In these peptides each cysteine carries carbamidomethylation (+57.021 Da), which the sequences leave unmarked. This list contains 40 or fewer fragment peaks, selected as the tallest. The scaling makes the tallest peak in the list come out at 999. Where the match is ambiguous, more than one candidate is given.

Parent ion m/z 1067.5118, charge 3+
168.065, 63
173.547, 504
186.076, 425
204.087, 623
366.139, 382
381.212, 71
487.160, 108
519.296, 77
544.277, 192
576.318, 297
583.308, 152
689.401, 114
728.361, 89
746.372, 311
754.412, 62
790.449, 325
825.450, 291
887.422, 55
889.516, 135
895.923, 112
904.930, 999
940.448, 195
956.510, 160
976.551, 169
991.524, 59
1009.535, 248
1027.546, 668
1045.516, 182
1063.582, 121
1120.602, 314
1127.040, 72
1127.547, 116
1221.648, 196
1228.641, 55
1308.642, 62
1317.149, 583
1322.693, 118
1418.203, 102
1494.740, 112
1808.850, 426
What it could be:
1. TTPPSVYPLAPGCGDTTGSSVTLGCLVK with O-linked sugar of composition HexNAc1Hex1 (+365.132 Da) (unlocalised) [probable]
Observed mass: 3199.514 Da
Explained peaks:
y4: 519.296
y5 +G: 576.318
y6 +L: 689.401
y7 +T: 790.449
y8 +V: 889.516
y9 +S: 976.551
y10 +S: 1063.582
y11 +G: 1120.602
y12 +T: 1221.648
y13 +T: 1322.693
y15 +GD: 1494.740
y18 +PGC: 1808.850
y18(2+): 904.930
y19(2+) +A: 940.448
y21(2+) +PL: 1045.516
y22(2+) +Y: 1127.040
y26(2+): 1317.149
b6: 583.308
b7 +Y: 746.372
b9 +PL: 956.510
b10 +A: 1027.546
y18-H2O(2+): 895.923
y26-NH3(2+): 1308.642
b7-H2O: 728.361
b10-H2O: 1009.535
oxonium HexNAc-2H2O: 168.065
oxonium HexNAc-H2O: 186.076
oxonium HexNAc: 204.087
oxonium HexHexNAc: 366.139
Y0(2+): 1418.203
int PPSV: 381.212
int PGCGD: 487.160
int PPSVY: 544.277
y22(2+) M+1: 1127.547

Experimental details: The sample originates from Mus musculus. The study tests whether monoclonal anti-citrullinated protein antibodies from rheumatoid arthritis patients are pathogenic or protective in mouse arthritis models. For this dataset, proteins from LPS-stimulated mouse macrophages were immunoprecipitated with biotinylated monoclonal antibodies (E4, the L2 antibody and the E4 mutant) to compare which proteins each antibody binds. Conditions of this sample: material: macrophage protein extract; treatment: LPS stimulation overnight; dose: 500 ng/ml LPS; extract: immunoprecipitation with biotinylated monoclonal antibody. Cleavage enzyme: trypsin. Instrument: Orbitrap Fusion Lumos (fragmentation by HCD).